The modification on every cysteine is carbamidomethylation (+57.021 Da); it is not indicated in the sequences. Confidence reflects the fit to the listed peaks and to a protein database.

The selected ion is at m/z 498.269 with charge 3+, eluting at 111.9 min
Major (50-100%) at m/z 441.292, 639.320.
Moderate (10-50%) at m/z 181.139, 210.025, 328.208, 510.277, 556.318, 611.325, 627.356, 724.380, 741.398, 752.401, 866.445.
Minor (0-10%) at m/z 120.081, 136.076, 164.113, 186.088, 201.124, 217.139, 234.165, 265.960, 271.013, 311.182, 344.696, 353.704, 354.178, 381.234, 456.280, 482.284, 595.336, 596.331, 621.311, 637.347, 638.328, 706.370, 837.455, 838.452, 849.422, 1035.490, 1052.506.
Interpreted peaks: {"181.139": "y1", "328.208": "y2", "441.292": "y3", "556.318": "y4", "627.356": "y5", "741.398": "y6", "234.165": "b2", "381.234": "b3", "510.277": "b4", "639.320": "b5", "752.401": "b6", "866.445": "b7", "1052.506": "b9", "164.113": "y1-NH3", "311.182": "y2-NH3", "837.455": "y7-NH3", "217.139": "b2-NH3", "621.311": "b5-H2O", "849.422": "b7-NH3", "1035.490": "b9-NH3", "482.284": "a4", "611.325": "a5", "838.452": "a7", "186.088": "internal NA", "120.081": "immonium F"}
Likeliest peptide: AR(+6)FEELNADLFR(+6)
Match confidence: confident, 99%
Modified residues: a heavy SILAC label on R2 and a heavy SILAC label on R12; Chemical formula: C54[13C]12H101N19O20; Calculated monoisotopic mass: 1491.7873 Da; Share of listed intensity explained: 81%; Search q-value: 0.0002; Precursor neutral mass: 1491.785 Da; Residues whose order the peaks leave open: A1-R2

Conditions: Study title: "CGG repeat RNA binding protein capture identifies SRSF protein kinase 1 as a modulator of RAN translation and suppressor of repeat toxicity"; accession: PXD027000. The sample was obtained from Homo sapiens. Sample details: strain: HEK293T; material: cells; extract: FLAG pull-down of PP7-tagged RNA. The digesting enzyme was trypsin. Instrument: Orbitrap Fusion, HCD.